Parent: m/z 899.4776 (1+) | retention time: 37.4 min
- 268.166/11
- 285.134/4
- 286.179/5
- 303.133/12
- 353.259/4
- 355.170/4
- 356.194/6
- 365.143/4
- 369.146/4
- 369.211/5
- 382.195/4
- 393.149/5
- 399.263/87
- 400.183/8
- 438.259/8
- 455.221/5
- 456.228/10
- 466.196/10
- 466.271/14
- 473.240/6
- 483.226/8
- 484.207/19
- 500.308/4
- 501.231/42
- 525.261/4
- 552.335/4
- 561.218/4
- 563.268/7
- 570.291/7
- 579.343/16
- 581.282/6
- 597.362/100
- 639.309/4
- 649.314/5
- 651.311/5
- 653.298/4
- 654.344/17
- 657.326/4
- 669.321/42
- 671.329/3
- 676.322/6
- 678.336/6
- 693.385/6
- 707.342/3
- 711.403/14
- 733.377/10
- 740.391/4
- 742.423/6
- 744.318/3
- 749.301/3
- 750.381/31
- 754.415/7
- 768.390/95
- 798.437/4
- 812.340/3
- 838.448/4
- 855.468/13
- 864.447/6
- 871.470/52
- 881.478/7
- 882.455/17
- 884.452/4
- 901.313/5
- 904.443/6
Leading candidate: TSNPTPAVL
Posterior probability: 90%
Modified residues: none; Elemental formula: C39H66N10O14; Mass error: -6.3 ppm; Share of listed intensity explained: 63%; Bonds covered: 7 of 8; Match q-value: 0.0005; Precursor neutral mass: 898.470 Da; Order taken from the database: P6-A7
Ions assigned: 399.263 -> y4; 500.308 -> y5; 597.362 -> y6; 711.403 -> y7; 798.437 -> y8; 303.133 -> b3; 400.183 -> b4; 501.231 -> b5; 669.321 -> b7; 768.390 -> b8; 484.207 -> b5-NH3; 651.311 -> b7-H2O; 750.381 -> b8-H2O; 473.240 -> a5; 740.391 -> a8; 881.478 -> parent-H2O; 882.455 -> parent-NH3; 268.166 -> internal PAV; 369.211 -> internal TPAV; 466.271 -> internal PTPAV

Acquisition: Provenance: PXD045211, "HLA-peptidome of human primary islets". Taxon: Homo sapiens. The sample: material: pancreatic islets; clinical group: non-diabetic donor; treatment: none (untreated); extract: HLA class I-bound peptides (W6/32 immunoprecipitation). Peptides analyzed as is, no protease digest. The instrument used was timsTOF SCP.